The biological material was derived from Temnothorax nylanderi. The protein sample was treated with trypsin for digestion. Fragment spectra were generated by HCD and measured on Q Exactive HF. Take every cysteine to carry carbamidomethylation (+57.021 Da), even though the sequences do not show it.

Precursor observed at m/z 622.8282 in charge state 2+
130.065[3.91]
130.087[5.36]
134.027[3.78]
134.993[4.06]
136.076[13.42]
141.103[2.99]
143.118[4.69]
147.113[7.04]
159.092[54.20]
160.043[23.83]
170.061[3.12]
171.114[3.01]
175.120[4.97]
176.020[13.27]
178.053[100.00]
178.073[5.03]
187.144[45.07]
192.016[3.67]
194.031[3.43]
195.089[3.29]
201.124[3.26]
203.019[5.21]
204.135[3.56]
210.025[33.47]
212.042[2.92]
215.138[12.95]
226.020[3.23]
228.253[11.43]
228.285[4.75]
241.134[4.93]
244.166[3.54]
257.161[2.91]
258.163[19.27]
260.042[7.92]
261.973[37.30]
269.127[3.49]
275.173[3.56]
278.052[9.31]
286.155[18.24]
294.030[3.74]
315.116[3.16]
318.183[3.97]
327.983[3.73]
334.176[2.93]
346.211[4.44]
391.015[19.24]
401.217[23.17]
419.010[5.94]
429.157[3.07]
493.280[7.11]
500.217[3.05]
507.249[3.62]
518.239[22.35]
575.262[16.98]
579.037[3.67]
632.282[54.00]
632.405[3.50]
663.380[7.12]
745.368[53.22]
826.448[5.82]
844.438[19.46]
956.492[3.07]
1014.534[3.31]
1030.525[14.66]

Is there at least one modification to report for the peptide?
The answer is no.

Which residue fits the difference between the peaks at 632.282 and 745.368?
The observed gap, 113.086, agrees with the residue mass of leucine or isoleucine (L/I), 113.084.

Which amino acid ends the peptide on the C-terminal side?
Lysine [K].

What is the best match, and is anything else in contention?
TIWVIGGPGCGK
ID confidence: very strong, 99%

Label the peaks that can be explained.
  130.09 y1-NH3
  143.12 internal IG-CO
  147.11 y1
  159.09 W immonium
  171.11 internal IG
  187.14 a2
  204.14 y2
  215.14 b2
  269.13 internal GGPG
  286.16 internal WV
  401.22 b3
  507.25 y10-NH3++
  518.24 y5
  575.26 y6
  632.28 y7
  745.37 y8
  844.44 y9
  1030.53 y10

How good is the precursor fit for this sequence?
The error is +2.8 ppm relative to the theoretical m/z of 622.8264.